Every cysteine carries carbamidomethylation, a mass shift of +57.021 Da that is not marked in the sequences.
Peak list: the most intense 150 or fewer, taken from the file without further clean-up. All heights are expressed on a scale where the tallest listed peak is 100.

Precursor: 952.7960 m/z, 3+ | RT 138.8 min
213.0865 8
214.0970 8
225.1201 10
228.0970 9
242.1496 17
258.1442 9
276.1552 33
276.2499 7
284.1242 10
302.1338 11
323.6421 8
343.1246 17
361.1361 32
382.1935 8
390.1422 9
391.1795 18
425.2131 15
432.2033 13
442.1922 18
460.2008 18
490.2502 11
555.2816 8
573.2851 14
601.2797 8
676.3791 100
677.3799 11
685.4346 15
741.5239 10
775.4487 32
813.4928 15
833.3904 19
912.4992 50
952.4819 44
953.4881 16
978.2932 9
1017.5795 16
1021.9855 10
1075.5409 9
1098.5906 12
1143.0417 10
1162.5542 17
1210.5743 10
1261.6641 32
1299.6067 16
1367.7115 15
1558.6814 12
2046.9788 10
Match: GTSDVLLQAETLAEEHSELSQQVDEK
Estimated confidence: 0.90
Molecular formula: C119H194N32O49 | Calculated mass: 2855.3672 Da | Precursor error: -0.4 ppm | Matched intensity: 35% | Backbone bonds with an ion: 11 of 25 | From protein: Dystonin (Dst, Q91ZU6) | Protein positions: 5068-5093 | Organism: Mus musculus | Precursor neutral mass: 2855.366 Da
Explained peaks: b3-H2O+ = 228.0970, y2-H2O+ = 258.1442, y2+ = 276.1552, internal-SDV-H2O = 284.1242, internal-SDV = 302.1338, b4-H2O+ = 343.1246, b4+ = 361.1361, y3+ = 391.1795, b5-H2O+ = 442.1922, b5+ = 460.2008, y4+ = 490.2502, b6-H2O+ = 555.2816, b6+ = 573.2851, y5-NH3+ = 601.2797, y7+ = 833.3904, y18++ = 1021.9855, y9+ = 1075.5409, y10+ = 1162.5542, y11+ = 1299.6067

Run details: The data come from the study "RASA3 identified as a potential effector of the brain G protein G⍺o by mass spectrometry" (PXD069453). Origin (species): Mus musculus. Conditions of this sample: material: whole brain lysate immunoprecipitate; treatment: anti-Gαo IP, GTPγS; dose: 100 µM nucleotide; extract: gel plug in-gel tryptic digest. The protease used was trypsin. For these measurements the instrument was Q Exactive Plus and fragmentation was done by HCD.